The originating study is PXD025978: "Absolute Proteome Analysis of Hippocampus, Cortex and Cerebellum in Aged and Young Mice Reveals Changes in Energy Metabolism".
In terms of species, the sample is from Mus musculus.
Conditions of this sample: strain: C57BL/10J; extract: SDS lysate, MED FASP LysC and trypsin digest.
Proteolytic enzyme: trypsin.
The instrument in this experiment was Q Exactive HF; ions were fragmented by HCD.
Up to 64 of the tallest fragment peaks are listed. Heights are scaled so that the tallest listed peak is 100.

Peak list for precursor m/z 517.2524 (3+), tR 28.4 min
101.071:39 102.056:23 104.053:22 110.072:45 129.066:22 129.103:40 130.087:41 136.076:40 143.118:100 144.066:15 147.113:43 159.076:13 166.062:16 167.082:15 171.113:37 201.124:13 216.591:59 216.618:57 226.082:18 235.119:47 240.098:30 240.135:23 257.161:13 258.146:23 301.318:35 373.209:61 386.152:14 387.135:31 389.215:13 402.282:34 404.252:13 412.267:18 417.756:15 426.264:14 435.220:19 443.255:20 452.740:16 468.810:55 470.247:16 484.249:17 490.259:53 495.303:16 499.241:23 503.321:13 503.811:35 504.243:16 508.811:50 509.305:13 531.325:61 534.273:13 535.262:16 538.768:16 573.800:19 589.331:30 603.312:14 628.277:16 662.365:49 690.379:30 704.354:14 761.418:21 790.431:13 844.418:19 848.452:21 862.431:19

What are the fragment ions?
{"101.071": "a1", "102.056": "Imm-E", "104.053": "Imm-M", "129.103": "y1-H2O", "130.087": "y1-NH3", "147.113": "y1", "240.098": "b2-NH3", "257.161": "y4-H2O^2+", "386.152": "b3-H2O", "387.135": "b3-NH3", "402.282": "y3", "452.740": "y7^2+", "531.325": "y4", "573.800": "y9^2+", "628.277": "b5-H2O", "662.365": "y5", "790.431": "y6"}

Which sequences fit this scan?
QQM(ox)LENQMEVRK (99%)

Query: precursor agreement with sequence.
Theoretical m/z 517.2536; mass error -2.2 ppm.

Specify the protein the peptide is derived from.
Spectrin beta chain, non-erythrocytic 1 (Sptbn1, Q62261), residues 1422 to 1433.

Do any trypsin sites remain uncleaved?
Count: 1. Location: after R11.